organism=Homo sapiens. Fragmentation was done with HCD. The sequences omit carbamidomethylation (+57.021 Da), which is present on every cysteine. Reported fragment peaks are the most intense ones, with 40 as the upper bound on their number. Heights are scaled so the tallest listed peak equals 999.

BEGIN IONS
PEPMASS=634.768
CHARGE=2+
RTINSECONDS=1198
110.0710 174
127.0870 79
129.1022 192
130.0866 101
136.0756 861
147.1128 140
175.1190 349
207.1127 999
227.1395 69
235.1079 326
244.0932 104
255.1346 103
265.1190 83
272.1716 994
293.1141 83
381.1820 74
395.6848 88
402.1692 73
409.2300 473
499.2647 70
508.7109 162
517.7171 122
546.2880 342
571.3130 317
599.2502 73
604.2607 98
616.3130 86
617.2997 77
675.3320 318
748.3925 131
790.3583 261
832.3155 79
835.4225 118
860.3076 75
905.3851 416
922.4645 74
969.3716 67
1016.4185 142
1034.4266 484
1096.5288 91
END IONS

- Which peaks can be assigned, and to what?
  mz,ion
110.0710,Imm-H
136.0756,Imm-Y
175.1190,y1
207.1127,a2
235.1079,b2
265.1190,internal-YE-CO
272.1716,y2
293.1141,internal-YE
395.6848,y6^2
409.2300,y3
508.7109,y8-H2O^2
517.7171,y8^2
546.2880,y4
599.2502,y9^2
675.3320,y5
790.3583,y6
832.3155,a7
860.3076,b7
905.3851,y7
1016.4185,y8-H2O
1034.4266,y8

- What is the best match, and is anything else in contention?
  AYEDDEHHPR
Estimated confidence: secure
Lower-ranked matches: none

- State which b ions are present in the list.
  b2 and b7.

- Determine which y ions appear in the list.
  y1, y2, y3, y4, y5, y6, y7, y8 and y9.

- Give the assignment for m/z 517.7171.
  That's y8^2 at m/z 517.7171, in other words the last 8 residues (EDDEHHPR), charge 2+.

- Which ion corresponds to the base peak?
  For m/z 207.1127, the assignment is a2: the first 2 residues (AY), charge 1+, minus CO.